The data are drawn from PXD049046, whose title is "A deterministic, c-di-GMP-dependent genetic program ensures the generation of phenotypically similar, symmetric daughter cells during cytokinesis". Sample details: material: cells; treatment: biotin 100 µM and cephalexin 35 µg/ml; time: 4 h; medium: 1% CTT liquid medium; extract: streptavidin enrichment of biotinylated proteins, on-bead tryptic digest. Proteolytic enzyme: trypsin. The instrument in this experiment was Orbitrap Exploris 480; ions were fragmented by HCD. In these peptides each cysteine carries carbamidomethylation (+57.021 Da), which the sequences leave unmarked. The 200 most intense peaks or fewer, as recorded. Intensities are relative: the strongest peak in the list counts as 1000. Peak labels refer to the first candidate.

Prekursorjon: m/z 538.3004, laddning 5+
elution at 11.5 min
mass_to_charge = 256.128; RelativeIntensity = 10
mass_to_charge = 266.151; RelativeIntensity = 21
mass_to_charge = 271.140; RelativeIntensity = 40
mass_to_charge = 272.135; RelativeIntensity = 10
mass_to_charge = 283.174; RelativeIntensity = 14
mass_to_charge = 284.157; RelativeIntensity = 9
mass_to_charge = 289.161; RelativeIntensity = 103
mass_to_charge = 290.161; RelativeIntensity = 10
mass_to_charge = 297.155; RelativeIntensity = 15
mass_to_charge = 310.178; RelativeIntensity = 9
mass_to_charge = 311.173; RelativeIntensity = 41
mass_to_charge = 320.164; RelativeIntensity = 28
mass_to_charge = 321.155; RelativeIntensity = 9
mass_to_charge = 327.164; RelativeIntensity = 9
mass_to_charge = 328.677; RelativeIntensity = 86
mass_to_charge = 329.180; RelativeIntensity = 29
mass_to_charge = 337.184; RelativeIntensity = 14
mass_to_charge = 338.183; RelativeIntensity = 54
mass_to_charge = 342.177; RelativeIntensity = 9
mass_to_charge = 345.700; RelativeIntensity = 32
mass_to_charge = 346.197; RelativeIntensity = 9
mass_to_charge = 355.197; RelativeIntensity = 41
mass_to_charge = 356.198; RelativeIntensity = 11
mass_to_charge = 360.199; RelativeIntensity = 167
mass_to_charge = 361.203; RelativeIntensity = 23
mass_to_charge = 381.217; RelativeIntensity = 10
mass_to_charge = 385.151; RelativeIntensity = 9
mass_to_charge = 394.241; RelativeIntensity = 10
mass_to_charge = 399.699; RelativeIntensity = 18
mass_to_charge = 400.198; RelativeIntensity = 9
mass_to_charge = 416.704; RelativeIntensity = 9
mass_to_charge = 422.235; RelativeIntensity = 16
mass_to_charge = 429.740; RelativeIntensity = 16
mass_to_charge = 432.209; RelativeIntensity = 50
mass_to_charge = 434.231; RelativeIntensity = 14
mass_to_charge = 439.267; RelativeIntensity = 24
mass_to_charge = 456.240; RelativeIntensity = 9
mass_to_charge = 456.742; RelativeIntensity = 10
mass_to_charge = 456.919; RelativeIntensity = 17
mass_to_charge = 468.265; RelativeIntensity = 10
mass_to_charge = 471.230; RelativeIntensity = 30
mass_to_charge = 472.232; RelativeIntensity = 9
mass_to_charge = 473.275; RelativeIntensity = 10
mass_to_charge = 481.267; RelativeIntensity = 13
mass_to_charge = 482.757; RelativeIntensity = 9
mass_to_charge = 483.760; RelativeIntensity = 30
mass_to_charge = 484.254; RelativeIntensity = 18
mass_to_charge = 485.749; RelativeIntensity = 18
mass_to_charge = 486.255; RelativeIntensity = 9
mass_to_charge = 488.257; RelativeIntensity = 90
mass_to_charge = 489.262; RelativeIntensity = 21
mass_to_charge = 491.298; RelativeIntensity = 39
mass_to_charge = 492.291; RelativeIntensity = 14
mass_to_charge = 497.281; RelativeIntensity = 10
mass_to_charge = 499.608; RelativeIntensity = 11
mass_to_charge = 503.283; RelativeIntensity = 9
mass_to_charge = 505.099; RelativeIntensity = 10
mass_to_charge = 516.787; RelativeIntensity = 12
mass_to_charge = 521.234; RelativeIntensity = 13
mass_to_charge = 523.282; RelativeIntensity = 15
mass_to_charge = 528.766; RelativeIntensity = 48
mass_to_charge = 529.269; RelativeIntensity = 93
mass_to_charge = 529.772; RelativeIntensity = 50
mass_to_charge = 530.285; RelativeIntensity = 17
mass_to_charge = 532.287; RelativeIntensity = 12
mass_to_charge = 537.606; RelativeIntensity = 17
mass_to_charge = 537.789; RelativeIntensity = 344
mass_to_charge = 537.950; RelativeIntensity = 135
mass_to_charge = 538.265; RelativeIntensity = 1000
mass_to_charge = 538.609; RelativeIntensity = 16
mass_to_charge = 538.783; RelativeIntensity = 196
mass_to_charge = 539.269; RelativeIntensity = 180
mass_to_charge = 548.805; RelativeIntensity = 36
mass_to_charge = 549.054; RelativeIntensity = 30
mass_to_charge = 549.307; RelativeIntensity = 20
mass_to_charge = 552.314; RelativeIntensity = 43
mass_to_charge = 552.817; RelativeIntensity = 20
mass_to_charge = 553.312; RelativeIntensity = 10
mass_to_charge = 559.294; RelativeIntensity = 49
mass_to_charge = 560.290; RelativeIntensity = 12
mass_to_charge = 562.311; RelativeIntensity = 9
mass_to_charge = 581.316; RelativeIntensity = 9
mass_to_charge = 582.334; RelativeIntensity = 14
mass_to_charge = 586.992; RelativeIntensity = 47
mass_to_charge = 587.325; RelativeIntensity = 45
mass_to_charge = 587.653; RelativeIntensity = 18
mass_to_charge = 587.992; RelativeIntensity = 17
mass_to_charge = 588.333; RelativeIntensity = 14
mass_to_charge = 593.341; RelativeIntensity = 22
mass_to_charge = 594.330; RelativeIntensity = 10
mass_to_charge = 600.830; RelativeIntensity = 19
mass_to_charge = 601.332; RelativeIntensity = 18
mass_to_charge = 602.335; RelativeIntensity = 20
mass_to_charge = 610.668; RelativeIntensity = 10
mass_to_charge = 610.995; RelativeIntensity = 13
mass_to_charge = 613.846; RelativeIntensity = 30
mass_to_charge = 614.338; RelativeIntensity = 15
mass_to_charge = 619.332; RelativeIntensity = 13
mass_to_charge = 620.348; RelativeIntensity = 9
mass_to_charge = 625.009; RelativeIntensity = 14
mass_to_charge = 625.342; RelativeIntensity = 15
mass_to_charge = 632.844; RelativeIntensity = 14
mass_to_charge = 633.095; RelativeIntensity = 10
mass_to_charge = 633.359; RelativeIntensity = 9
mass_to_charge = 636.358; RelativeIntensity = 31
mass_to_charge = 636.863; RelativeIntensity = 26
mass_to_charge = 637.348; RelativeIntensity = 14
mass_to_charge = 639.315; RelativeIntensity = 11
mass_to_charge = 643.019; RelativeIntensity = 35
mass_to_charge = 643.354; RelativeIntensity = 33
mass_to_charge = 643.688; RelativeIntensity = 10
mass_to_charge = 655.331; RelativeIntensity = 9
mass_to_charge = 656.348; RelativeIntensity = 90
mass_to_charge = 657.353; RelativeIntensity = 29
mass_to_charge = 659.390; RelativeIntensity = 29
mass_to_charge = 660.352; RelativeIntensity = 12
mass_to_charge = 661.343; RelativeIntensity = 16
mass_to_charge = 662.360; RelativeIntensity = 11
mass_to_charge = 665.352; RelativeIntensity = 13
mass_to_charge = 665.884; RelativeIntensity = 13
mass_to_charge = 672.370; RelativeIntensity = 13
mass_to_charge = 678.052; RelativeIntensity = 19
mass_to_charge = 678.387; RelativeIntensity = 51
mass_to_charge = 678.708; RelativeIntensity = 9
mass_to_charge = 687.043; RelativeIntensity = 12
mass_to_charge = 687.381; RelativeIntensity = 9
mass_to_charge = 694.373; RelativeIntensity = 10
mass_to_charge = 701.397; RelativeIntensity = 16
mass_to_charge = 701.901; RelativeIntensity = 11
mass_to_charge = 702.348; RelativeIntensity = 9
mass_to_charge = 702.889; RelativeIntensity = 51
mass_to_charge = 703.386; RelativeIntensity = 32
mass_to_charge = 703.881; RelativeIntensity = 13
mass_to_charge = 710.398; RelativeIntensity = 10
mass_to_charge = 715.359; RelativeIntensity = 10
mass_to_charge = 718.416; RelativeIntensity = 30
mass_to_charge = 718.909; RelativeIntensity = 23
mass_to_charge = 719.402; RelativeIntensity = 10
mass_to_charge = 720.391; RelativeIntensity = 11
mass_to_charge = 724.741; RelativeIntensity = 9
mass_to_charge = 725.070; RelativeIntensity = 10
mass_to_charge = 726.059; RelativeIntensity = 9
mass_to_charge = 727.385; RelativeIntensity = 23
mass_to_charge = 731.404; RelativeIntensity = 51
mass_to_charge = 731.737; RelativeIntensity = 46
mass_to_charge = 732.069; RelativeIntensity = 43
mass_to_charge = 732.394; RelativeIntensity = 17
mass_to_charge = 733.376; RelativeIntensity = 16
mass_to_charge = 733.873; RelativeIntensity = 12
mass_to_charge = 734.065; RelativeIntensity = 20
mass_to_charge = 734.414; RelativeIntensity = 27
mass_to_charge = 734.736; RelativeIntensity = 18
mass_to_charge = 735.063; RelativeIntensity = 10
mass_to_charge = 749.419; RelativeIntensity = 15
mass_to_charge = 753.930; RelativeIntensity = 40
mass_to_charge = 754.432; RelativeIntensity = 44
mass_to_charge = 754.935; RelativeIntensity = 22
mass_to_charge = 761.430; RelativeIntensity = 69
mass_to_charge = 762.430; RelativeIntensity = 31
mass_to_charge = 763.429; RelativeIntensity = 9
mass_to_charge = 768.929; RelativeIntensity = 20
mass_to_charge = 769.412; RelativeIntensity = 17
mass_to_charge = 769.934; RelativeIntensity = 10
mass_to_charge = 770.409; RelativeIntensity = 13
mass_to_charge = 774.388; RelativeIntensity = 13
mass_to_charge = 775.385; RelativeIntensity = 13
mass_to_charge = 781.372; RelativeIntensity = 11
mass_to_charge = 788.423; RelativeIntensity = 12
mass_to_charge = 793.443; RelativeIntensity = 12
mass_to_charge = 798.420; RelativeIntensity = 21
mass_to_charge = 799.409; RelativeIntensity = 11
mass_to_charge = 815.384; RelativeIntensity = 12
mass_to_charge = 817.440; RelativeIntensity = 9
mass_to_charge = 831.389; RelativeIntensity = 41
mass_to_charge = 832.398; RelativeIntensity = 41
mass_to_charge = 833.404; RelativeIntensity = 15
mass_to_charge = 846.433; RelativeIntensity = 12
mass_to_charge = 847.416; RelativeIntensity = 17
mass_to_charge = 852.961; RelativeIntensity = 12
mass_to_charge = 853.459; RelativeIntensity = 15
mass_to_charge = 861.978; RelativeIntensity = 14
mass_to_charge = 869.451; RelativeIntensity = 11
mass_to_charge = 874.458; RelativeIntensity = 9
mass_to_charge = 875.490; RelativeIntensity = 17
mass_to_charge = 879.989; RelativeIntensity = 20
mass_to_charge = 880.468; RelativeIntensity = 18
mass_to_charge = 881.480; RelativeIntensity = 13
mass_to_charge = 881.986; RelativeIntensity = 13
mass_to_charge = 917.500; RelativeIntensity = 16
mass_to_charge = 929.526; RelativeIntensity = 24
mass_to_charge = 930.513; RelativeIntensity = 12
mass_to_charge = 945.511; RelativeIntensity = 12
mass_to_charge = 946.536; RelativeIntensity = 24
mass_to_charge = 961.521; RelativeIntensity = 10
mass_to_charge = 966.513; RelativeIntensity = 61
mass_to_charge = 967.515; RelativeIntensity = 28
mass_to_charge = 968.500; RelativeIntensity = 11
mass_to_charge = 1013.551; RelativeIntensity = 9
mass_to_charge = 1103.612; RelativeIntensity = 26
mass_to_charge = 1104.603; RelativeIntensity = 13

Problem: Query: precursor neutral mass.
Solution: 2686.466 Da = 5 × (m/z − 1.00728).

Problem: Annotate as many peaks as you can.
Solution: y(3) +GGR at 289.161; y(4) +A at 360.199; y(5) +Q at 488.257; y(6) +A at 559.294; y(7) +P at 656.348; y(7)++ at 328.677; y(8) +A at 727.385; y(9) +A at 798.420; y(11) +PA at 966.513; y(11)++ at 483.760; y(16)++ at 702.889; y(19)++ +PEK at 879.989; y(19)+++ at 586.992; y(20)+++ +A at 610.668; y(21)+++ +P at 643.019; y(24)+++ +PPA at 731.404; b(3) +AAQ at 271.140; b(6) +PKP at 593.341; b(7)++ +P at 345.700; b(8) +A at 761.430; b(8)++ at 381.217; b(10) +PA at 929.526; b(22)+++ at 678.052; b(23)+++ +P at 710.398; y(3)-NH3 at 272.135; y(5)-NH3 at 471.230; y(7)-NH3 at 639.315; y(7)-NH3++ at 320.164; y(16)-NH3++ at 694.373; b(7)-NH3++ at 337.184; b(13)-H2O++ at 633.359; internal PPA at 266.151; internal AQP at 297.155; internal PAAA at 311.173; internal PEK at 355.197; internal PAAAK at 439.267; internal PKPPA at 491.298; y(7)++ 13C at 329.180; internal PEK 13C at 356.198; y(4) 13C at 361.203; y(5)-NH3 13C at 472.232; y(5) 13C at 489.262; y(19)+++ 13C at 587.325; y(21)+++ 13C at 643.354; y(21)+++ 13C2 at 643.688; y(7) 13C at 657.353; y(16)++ 13C at 703.386; y(24)+++ 13C at 731.737; y(24)+++ 13C2 at 732.069; b(8) 13C at 762.430; b(8) 13C2 at 763.429; y(11) 13C at 967.515

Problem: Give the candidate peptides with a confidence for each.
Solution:
1) AAQPKPPAPAPEKPAAAKPAAAPAQAGGR - firm